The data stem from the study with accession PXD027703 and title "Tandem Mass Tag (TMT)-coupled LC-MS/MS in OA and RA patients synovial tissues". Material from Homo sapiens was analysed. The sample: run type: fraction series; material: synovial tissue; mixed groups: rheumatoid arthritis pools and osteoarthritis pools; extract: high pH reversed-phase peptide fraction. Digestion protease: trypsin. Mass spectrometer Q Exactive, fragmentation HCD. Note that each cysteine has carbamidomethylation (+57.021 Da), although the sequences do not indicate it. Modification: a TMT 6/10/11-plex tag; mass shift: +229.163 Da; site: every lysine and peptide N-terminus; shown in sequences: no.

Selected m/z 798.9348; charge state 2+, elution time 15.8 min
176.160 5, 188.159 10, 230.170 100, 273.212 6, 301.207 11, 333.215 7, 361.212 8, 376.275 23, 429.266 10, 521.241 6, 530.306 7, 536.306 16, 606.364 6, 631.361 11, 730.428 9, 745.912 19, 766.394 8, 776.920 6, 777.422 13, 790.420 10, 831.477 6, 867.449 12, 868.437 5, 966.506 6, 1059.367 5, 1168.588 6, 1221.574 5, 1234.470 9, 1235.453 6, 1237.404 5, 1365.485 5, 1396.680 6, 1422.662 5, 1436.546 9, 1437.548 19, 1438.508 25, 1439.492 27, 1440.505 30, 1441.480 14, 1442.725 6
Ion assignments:
- y1+, 376.275
- y3+, 606.364
- y4+, 766.394
- y5+, 867.449
- y6+, 966.506
- b1+, 301.207
- b2+, 429.266
- b3+, 530.306
- b4+, 631.361
- b5+, 730.428
- b6+, 831.477
- a1+, 273.212
- prec-NH3++, 790.420
- whole tag, 230.170
Match: AQTTVTCTEK
Certainty: confident
Modified residues: only the fixed ones
Intensity explained: 45%
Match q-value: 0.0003
Observed mass: 1595.855 Da
Order not shown by the fragments: T8-E9